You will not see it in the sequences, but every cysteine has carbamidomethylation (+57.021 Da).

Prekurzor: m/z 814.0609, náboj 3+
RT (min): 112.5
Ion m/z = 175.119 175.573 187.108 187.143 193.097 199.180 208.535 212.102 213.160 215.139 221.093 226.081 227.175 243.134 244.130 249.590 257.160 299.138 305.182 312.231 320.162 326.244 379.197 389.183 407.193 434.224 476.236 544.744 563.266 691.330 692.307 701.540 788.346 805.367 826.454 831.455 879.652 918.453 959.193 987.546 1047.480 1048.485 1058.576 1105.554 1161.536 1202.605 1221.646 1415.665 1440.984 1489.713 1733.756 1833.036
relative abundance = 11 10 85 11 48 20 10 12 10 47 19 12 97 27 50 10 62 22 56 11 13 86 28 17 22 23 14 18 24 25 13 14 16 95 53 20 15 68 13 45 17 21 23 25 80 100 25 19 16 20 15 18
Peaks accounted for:
mz,ion
305.18,y3
434.22,y4
563.27,y5
691.33,y6
805.37,y7
918.45,y8
1161.54,y10
1489.71,y14
187.11,b2
244.13,b3
407.19,b4
788.35,y7-NH3
1415.67,y13-NH3
389.18,b4-H2O
379.20,a4
320.16,internal-VGY
Suggested sequence: SVGYVSPNFGGTINELNQEESAK - almost certain
PTMs: none | Molecular formula: C105H162N28O39 | Mass error: +2.2 ppm | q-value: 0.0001 | Observed mass: 2439.161 Da

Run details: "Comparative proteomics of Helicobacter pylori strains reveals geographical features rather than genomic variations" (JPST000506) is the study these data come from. The sample: organism: Helicobacter pylori. The peptides result from digestion with trypsin.